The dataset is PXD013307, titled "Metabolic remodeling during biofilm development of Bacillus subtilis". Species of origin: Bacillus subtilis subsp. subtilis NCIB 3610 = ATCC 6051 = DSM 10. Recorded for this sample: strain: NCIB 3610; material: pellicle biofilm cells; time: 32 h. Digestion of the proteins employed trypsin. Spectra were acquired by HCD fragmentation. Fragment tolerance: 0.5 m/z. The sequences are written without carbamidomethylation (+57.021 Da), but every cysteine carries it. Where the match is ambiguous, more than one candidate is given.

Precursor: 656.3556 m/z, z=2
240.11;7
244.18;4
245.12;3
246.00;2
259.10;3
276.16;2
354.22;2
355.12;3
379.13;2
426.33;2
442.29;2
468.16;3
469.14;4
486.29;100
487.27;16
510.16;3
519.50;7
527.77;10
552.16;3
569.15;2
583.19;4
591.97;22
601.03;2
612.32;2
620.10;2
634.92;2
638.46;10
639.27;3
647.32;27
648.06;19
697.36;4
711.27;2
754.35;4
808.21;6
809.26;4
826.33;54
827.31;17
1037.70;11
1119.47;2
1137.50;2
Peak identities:
ion	m/z
b2-H2O+	240.11
y2-NH3+	259.10
y2+	276.16
b3+	355.12
y6++	379.13
y4-H2O+	468.16
y4-NH3+	469.14
y4+	486.29
y4+ M+1	487.27
y9++	527.77
y10++	591.97
parent-H2O++	647.32
b6+	711.27
b7-H2O+	808.21
b7+	826.33
b7+ M+1	827.31
b10-H2O+	1119.47
b10+	1137.50
Suggested sequence: EKPAERDPLTR (confidence 0.99)
Elemental formula: C55H94N18O19
Monoisotopic mass: 1310.6943 Da
Precursor mass error: +1.8 ppm
Bond coverage: 8 of 10
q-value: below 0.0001
From protein: Glutamate synthase [NADPH] small chain (gltB, O34399)
Location: 13-23
Protein's organism: Bacillus subtilis
Observed mass: 1310.697 Da
Stretches of unproven order: A4-E5, P8-L9